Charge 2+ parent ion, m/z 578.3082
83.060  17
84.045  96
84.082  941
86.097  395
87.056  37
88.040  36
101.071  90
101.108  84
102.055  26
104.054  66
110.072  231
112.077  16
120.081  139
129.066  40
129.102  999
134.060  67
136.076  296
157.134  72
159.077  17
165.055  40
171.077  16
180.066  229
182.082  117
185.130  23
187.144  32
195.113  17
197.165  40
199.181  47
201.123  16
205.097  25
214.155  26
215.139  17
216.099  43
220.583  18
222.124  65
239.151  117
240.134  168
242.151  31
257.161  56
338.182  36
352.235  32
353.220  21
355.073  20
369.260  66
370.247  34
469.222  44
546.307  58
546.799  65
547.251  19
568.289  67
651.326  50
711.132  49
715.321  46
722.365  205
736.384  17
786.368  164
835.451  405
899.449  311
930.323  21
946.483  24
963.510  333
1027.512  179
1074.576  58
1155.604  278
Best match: KQLAM(+15.99)VMRY (confident)
Chemical formula: C50H86N14O13S2 | Calculated mass: 1154.5940 Da | Error: +6.8 ppm | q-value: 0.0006 | Protein: Glia-derived nexin (SERPINE2, P07093) | Species: Homo sapiens | Measured neutral mass: 1154.602 Da | Residues the ladder does not order: none
Peaks accounted for: imm(K-NH3) 84.082, y7-CH4SO 835.451, imm(L/I) 86.097, y8-CH4SO 963.510, y7 899.449, imm(Y) 136.076, precursor 1155.604, y6-CH4SO 722.365, y8 1027.512, b2-NH3 240.134, y6 786.368, b2-H2O 239.151, y1 182.082, imm(Q-NH3) 84.045, imm(Q) 101.071, a1 101.108, y4 568.289, imm(M) 104.054, precursor-CH4SO++ 546.307, b2 257.161, y5-CH4SO 651.326, y5 715.321, y3 469.222, y2 338.182, b3 370.247, b3-H2O 352.235, b3-NH3 353.220

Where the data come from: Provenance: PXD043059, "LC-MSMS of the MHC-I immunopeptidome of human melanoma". The specimen is from Homo sapiens. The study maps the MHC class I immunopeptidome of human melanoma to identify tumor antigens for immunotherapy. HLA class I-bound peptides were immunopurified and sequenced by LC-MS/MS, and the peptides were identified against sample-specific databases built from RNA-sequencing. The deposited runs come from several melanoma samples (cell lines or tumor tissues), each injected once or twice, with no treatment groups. Experimental condition: extract: MHC class I immunoprecipitated peptides. No protease digestion was performed before the peptides were measured. Measured on orbitrap.